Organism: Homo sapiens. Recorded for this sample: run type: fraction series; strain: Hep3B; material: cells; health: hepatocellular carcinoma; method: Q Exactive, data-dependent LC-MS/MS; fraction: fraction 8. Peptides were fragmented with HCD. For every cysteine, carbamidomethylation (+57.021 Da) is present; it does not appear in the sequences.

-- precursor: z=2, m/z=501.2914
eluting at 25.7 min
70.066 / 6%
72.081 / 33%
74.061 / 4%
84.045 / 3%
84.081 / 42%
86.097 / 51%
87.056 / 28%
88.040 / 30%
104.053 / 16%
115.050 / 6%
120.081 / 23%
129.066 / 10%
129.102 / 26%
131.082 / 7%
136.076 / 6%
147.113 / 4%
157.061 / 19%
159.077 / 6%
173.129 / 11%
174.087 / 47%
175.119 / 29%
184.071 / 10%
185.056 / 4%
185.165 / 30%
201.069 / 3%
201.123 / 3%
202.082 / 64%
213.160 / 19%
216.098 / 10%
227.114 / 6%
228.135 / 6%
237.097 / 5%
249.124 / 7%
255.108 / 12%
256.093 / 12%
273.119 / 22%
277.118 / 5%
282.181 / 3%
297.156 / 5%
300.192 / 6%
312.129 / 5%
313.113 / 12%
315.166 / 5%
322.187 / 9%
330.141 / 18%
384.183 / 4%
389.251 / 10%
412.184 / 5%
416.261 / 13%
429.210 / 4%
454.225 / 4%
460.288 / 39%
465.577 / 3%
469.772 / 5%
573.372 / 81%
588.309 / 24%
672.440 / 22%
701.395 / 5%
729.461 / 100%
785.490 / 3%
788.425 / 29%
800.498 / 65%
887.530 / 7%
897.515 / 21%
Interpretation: NSAGVLATLR [0.99]
PTMs: none
Calculated mass: 1000.5665 Da
Precursor mass error: +1.7 ppm
Backbone bonds with an ion: 8 of 9
Taxon: Homo sapiens
Measured neutral mass: 1000.568 Da
Residues the ladder does not order: T8-L9
Peak annotations:
mz,ion
72.081,V immonium
74.061,T immonium
86.097,L/I immonium
87.056,a1
129.066,internal AG
131.082,internal SA-CO
159.077,internal SA
174.087,a2
175.119,y1
184.071,b2-H2O
185.056,b2-NH3
185.165,internal VL-CO
202.082,b2
213.160,internal VL
216.098,internal SAG
228.135,internal AGV
255.108,b3-H2O
256.093,b3-NH3
273.119,b3
312.129,b4-H2O
313.113,b4-NH3
315.166,internal SAGV
330.141,b4
389.251,y3
412.184,b5-NH3
429.210,b5
460.288,y4
573.372,y5
672.440,y6
729.461,y7
800.498,y8
887.530,y9